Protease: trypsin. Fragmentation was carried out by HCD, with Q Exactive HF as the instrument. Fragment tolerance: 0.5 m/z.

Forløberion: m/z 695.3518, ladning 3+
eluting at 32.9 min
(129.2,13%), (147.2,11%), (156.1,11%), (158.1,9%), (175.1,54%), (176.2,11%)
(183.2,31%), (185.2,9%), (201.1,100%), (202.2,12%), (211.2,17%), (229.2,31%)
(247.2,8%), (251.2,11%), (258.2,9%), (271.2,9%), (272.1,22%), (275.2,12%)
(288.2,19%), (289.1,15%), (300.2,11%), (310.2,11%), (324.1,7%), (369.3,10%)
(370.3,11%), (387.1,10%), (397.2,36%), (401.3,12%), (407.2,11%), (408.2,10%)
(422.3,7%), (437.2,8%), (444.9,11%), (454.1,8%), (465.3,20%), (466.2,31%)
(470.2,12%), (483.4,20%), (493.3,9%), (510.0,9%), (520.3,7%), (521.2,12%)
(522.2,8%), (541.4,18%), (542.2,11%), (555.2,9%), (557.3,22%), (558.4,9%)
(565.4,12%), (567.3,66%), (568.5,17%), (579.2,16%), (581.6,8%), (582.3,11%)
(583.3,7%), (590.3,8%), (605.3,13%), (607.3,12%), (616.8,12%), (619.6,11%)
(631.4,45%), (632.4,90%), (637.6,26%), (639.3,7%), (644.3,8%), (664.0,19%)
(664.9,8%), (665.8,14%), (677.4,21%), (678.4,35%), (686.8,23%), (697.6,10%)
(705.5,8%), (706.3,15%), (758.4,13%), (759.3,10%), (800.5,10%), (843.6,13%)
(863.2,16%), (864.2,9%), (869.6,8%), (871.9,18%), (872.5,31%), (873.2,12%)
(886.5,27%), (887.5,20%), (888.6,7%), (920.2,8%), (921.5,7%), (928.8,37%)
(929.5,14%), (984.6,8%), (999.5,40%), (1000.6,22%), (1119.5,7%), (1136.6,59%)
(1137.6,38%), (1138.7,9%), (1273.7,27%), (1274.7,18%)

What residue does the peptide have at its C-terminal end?
Arginine (R).

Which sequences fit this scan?
EVLGSGMHHHLQNNELLR, high, 99%

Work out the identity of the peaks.
175.1 is y1, 201.1 is a2, 229.2 is b2, 288.2 is y2, 324.1 is b3-H2O, 401.3 is y3, 581.6 is y15^3+, 637.6 is y10^2+ or b17^3+, 644.3 is y5, 664.0 is b12^2+, 758.4 is y6, 843.6 is y14^2+, 869.6 is y7-NH3, 871.9 is y15^2+, 886.5 is y7, 887.5 is y7 13C, 928.8 is y16^2+, 999.5 is y8, 1000.6 is y8 13C, 1136.6 is y9, 1137.6 is y9 13C, 1273.7 is y10, 1274.7 is y10 13C

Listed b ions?
b2 and b12.

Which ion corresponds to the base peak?
mz=201.1; ion=a2; description=the first 2 residues (EV), charge 1+, minus CO

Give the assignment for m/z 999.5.
Peak at m/z 999.5, assigned y8: the last 8 residues (LQNNELLR), charge 1+.